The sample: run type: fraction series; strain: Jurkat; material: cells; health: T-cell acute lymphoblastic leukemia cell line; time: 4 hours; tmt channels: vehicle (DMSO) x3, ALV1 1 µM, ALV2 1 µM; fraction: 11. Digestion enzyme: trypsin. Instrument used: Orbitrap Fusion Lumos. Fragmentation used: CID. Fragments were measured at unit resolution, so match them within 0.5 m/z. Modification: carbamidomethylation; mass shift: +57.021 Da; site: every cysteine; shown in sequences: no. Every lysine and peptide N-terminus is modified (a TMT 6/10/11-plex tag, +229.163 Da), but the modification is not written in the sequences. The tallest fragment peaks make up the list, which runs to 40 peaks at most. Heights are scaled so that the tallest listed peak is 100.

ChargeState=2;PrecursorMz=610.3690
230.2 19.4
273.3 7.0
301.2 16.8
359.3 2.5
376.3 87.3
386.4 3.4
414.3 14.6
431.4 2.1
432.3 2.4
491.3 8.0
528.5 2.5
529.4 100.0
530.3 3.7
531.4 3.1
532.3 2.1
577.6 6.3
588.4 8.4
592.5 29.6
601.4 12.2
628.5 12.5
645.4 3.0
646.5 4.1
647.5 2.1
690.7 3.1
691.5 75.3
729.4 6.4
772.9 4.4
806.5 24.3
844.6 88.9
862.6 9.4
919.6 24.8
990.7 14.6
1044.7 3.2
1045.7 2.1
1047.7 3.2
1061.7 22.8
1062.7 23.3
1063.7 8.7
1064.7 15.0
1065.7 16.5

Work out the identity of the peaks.
a1 = 273.3 | b1 = 301.2 | y1-NH3 = 359.3 | y1 = 376.3 | a2 = 386.4 | b2 = 414.3 | y2 = 491.3 | b3 = 529.4 | b3 13C = 530.3 | y3 = 592.5 | p-H2O++ = 601.4 | b4 = 628.5 | y4 = 691.5 | b5 = 729.4 | y5 = 806.5 | b6 = 844.6 | y6 = 919.6

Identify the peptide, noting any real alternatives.
ALDVTDK [99%]

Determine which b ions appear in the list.
b1, b2, b3, b4, b5 and b6.

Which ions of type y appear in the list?
y1, y2, y3, y4, y5 and y6.